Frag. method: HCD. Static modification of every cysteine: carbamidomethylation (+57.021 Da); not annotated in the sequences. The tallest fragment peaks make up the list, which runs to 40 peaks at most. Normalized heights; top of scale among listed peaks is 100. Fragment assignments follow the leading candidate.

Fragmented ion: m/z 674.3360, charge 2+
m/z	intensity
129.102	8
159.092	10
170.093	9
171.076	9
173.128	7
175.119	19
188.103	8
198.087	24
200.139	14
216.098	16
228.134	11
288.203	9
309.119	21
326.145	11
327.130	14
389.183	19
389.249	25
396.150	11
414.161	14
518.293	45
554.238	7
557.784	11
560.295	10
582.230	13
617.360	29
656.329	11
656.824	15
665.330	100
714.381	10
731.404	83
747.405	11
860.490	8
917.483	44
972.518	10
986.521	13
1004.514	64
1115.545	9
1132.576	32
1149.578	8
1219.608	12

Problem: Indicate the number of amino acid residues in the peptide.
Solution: It contains 11 residues.

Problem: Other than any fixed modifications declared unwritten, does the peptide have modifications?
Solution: None.

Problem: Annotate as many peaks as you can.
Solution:
m/z 175.119: y1 +R
m/z 288.203: y2 +L
m/z 389.249: y3 +T
m/z 518.293: y4 +E
m/z 617.360: y5 +V
m/z 731.404: y6 +N
m/z 917.483: y7 +W
m/z 1004.514: y8 +S
m/z 1132.576: y9 +Q
m/z 1219.608: y10 +S
m/z 216.098: b2 +QS
m/z 714.381: y6-NH3
m/z 1115.545: y9-NH3
m/z 557.784: y9-H2O^2
m/z 198.087: b2-H2O
m/z 326.145: b3-H2O
m/z 327.130: b3-NH3
m/z 414.161: b4-NH3
m/z 188.103: a2
m/z 665.330: precursor-H2O^2
m/z 159.092: immonium W

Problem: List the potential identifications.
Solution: QSQSWNVETLR (prob. 0.99)

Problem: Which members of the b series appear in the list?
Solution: b2.